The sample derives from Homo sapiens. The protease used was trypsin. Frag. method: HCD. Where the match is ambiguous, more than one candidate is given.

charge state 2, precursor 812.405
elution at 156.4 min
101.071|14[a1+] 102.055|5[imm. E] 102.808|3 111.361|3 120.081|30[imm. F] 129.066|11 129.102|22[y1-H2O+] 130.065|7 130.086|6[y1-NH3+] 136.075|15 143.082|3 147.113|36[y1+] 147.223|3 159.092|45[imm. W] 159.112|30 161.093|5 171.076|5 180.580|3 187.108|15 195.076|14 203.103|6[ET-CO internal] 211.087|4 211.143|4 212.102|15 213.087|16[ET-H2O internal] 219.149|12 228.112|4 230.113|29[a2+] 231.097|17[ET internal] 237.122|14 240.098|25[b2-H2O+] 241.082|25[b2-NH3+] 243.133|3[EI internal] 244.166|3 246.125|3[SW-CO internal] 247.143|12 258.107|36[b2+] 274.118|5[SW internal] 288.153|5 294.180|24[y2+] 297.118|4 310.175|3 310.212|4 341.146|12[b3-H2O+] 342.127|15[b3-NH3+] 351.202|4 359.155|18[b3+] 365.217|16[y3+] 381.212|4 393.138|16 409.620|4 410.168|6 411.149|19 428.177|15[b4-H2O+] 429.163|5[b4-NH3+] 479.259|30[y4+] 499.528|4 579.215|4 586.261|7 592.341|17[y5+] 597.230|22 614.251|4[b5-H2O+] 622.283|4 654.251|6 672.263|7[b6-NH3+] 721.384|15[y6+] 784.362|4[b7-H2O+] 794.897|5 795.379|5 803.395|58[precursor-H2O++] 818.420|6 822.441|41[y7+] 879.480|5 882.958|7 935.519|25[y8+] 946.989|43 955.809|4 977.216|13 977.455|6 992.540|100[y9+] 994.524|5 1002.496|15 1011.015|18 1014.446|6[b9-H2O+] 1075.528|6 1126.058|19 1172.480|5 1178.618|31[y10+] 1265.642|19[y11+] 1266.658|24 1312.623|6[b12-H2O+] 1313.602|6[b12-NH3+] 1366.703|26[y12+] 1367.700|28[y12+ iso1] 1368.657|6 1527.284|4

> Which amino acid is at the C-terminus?
Lysine, K.

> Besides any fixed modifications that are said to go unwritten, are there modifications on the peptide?
Modifications to report: none.

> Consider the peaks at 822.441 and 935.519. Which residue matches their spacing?
Observed 113.078, residue mass 113.084, matched to leucine or isoleucine (L/I).

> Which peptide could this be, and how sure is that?
QETSWGLTEINAFK, 99%

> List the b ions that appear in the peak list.
b2 and b3.